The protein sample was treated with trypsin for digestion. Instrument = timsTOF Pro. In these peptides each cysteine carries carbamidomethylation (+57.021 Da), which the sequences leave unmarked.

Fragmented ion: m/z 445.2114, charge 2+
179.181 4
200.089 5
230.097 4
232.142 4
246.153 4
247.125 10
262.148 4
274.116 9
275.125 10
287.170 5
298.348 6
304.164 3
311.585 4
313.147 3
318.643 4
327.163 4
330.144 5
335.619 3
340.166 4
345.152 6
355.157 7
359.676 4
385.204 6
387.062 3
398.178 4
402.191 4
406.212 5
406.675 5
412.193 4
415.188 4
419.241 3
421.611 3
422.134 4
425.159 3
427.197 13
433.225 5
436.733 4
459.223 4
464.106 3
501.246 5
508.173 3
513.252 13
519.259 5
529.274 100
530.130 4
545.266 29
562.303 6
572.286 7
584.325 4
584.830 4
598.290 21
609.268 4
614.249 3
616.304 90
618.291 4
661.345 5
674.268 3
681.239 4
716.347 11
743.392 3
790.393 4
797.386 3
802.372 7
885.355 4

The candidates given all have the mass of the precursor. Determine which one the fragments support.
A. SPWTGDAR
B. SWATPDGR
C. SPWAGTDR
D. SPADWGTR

Chosen: B (SWATPDGR).

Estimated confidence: 95%
Fragment matches:
y2 +GR: 232.142
y5 +TPD: 545.266
y6 +A: 616.304
y7 +W: 802.372
b2 +SW: 274.116
b3 +A: 345.152
y3-NH3: 330.144
y4-NH3: 427.197
y6-H2O: 598.290